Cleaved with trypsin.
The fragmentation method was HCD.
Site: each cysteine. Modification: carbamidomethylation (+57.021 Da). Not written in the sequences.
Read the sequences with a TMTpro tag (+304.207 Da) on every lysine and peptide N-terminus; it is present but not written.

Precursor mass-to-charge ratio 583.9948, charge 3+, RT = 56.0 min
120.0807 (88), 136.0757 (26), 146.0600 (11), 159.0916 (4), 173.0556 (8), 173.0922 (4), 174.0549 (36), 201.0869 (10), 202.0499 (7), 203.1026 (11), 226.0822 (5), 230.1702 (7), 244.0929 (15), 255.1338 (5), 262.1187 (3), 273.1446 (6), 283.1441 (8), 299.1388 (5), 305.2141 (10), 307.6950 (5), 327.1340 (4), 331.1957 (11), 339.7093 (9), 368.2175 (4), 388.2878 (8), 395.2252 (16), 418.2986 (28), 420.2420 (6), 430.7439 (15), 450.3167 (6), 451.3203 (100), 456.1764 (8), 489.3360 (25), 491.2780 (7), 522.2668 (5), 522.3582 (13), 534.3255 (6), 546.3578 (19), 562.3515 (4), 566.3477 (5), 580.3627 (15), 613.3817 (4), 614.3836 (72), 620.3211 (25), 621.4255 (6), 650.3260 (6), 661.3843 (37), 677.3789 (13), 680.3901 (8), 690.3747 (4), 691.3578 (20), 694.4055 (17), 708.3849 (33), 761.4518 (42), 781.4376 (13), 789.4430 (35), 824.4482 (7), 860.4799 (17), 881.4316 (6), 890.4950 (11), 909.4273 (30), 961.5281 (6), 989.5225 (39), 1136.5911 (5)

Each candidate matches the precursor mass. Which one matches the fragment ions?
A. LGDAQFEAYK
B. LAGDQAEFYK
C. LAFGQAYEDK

(B)
Series b and y, matched ions: 8 for A, 14 for B and 4 for C.

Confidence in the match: 0.99
Annotation: y1+ = 451.3203, imm F = 120.0807, y2+ = 614.3836, y3+ = 761.4518, b7+ = 989.5225, b4+ = 661.3843, b5+ = 789.4430, b1+ = 418.2986, imm Y = 136.0757, b2+ = 489.3360, b3+ = 546.3578, b6+ = 860.4799, DQ internal = 244.0929, y4+ = 890.4950, intact tag = 305.2141, AE internal = 201.0869, GD internal = 173.0556, y5+ = 961.5281, b8+ = 1136.5911, y2++ = 307.6950, AE-CO internal = 173.0922